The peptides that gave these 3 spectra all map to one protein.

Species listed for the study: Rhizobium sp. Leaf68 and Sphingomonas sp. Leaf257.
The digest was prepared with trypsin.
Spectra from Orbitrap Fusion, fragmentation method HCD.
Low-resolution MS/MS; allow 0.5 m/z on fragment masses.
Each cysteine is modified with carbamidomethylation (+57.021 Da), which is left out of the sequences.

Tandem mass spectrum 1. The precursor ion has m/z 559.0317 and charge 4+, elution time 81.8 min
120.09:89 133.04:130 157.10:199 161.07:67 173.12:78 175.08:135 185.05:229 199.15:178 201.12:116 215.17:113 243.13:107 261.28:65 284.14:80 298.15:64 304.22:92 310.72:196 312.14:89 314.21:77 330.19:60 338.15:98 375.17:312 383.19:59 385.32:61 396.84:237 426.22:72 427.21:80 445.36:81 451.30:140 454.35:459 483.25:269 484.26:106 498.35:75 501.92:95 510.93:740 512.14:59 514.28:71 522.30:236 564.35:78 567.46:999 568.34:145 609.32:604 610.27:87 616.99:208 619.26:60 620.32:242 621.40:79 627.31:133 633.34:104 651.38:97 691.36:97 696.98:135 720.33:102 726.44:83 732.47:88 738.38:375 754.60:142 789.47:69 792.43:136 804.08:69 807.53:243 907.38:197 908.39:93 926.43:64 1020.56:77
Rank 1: ALIEAEVDCVIIDTAHGHNR
Chance of being right: 0.99
Fragment annotation: 157.10 a2 or y1-H2O, 175.08 y1, 185.05 b2, 298.15 b3, 310.72 y5++, 396.84 y7++, 426.22 y3, 427.21 b4, 454.35 y8++, 483.25 y4, 484.26 y4 13C, 498.35 b5, 510.93 y9++, 567.46 y10++, 609.32 b6-H2O, 610.27 b6-H2O 13C, 616.99 y11++, 620.32 y5, 621.40 y5 13C, 627.31 b6, 691.36 y6, 696.98 y12++, 726.44 b7, 754.60 y13++, 792.43 y7, 804.08 y14++, 807.53 b15++, 907.38 y8, 908.39 y8 13C, 1020.56 y9

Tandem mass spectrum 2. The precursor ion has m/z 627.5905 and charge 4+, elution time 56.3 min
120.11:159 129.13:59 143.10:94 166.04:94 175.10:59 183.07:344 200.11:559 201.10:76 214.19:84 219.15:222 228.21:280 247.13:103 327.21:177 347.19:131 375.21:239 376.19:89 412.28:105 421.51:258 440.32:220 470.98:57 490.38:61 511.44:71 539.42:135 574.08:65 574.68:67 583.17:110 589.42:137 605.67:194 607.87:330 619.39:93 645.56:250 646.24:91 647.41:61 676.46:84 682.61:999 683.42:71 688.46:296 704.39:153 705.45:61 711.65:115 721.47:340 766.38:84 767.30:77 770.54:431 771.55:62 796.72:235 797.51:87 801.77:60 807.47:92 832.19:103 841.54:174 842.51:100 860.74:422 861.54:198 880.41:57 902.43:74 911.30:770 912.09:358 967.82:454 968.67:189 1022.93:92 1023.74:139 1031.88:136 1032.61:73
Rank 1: AQFVQITGAGLKESHVHDVTITR
Chance of being right: 0.99
Fragment annotation: 120.11 F immonium, 175.10 y1, 183.07 b2-NH3, 200.11 b2, 347.19 b3, 421.51 y7++, 470.98 y8++, 490.38 y4, 539.42 y9++, 589.42 y5, 607.87 b12++ or y17+++, 645.56 y18+++, 704.39 y6, 705.45 y6 13C, 711.65 y12++, 721.47 y20+++, 770.54 y21+++ or b7-H2O, 796.72 y14++, 832.19 y15++, 841.54 y7, 842.51 y7 13C, 860.74 y16++, 911.30 y17++, 967.82 y18++, 1031.88 y19++

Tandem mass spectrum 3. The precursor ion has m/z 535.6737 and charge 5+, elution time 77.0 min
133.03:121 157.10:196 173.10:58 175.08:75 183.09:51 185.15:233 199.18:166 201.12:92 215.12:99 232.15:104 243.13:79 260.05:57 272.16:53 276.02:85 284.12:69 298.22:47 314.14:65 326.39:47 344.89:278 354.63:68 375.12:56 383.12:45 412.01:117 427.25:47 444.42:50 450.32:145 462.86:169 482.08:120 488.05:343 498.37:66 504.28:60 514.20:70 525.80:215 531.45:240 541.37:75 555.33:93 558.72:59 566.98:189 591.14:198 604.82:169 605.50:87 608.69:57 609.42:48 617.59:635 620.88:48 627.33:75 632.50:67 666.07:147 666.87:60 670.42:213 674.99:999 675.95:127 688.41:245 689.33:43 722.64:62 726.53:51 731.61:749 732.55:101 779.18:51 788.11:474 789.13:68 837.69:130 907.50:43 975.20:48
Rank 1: ALIEAEVDCVIIDTAHGHNRDVAR
Chance of being right: 0.99
Fragment annotation: 157.10 a2 or y1-H2O, 173.10 y3++, 175.08 y1, 185.15 b2, 298.22 b3, 427.25 b4, 450.32 y12+++, 462.86 y8++, 488.05 y13+++, 498.37 b5, 525.80 y14+++, 531.45 y9++, 566.98 y10++, 609.42 b6-H2O, 617.59 y11++, 627.33 b6, 666.07 y12-H2O++, 674.99 y12++, 731.61 y13++, 788.11 y14++, 837.69 y15++, 907.50 y8-NH3, 975.20 y17++

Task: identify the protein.
Inosine-5'-monophosphate dehydrogenase (guaB, A0A147J8P3, Sphingomonas sanguinis).

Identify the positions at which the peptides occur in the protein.
ALIEAEVDCVIIDTAHGHNR (233-252), ALIEAEVDCVIIDTAHGHNRDVAR (233-256), AQFVQITGAGLKESHVHDVTITR (455-477).

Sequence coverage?
Covered residues: 47/485 (10%).